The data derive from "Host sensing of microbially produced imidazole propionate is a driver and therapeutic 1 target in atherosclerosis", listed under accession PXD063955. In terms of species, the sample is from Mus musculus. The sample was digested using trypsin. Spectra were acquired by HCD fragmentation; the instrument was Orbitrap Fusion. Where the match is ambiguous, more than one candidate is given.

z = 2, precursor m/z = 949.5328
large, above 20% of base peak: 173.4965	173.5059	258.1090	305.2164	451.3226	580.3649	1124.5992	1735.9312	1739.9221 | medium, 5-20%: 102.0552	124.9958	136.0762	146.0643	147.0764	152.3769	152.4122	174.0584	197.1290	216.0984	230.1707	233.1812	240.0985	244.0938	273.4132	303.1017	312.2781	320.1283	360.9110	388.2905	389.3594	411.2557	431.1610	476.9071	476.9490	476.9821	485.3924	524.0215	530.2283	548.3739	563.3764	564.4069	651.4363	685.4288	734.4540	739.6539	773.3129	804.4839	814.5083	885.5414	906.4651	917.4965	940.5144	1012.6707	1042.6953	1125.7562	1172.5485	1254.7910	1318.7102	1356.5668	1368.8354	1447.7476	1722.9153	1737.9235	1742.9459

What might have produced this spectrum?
{"(ac)-MEQVNELK(tmtpro)EK(tmtpro)": "99%"}

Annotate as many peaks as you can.
102.0552  immonium E
146.0643  a1
174.0584  b1
303.1017  b2
305.2164  cleaved tag
431.1610  b3
451.3226  y1
530.2283  b4
580.3649  y2
734.4540  y7^2+
773.3129  b6
804.4839  int(ELK(tmtpro)E)
940.5144  prec-H2O^2+
1012.6707  y3
1125.7562  y4
1254.7910  y5
1318.7102  b8
1368.8354  y6
1447.7476  b9

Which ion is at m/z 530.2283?
m/z 530.2283 is labelled b4, which refers to the first 4 residues (MEQV), charge 1+.

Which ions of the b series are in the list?
b1, b2, b3, b4, b6, b8 and b9.